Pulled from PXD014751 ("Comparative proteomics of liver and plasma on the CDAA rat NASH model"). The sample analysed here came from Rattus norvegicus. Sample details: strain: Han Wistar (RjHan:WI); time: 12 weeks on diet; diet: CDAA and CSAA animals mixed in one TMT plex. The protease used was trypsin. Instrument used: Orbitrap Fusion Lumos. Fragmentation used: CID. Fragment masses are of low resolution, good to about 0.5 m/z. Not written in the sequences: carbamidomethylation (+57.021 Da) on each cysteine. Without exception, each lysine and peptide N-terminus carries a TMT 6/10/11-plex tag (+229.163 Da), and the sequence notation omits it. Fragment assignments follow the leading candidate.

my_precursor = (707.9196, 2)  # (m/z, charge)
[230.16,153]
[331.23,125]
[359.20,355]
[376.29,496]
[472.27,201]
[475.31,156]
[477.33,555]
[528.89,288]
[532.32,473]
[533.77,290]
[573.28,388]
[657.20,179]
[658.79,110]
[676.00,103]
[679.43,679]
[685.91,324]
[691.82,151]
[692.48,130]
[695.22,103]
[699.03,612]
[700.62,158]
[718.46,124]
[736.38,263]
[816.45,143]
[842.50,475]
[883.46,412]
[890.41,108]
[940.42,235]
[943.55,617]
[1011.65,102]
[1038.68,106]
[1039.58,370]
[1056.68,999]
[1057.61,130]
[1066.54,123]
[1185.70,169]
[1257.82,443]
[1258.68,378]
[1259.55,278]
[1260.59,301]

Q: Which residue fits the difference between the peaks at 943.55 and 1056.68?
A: The gap comes to 113.13. The residue that fits is leucine or isoleucine (L/I), residue mass 113.08.

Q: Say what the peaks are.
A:
y1 376.29
y2 475.31
y3 532.32
y4 679.43
y5 842.50
y6 943.55
y7 1056.68
y7++ 528.89
b1 359.20
b2 472.27
b3 573.28
b4 736.38
b5 883.46
b6 940.42
b7 1039.58
y7-H2O 1038.68
b4-H2O 718.46
a1 331.23
precursor-H2O++ 699.03
y7 isotope 1057.61

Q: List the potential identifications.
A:
- ELTYFGVK, confident, 99%

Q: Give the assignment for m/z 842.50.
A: m/z 842.50, ion y5, the last 5 residues (YFGVK), charge 1+.

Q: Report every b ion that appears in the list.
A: b1, b2, b3, b4, b5, b6 and b7.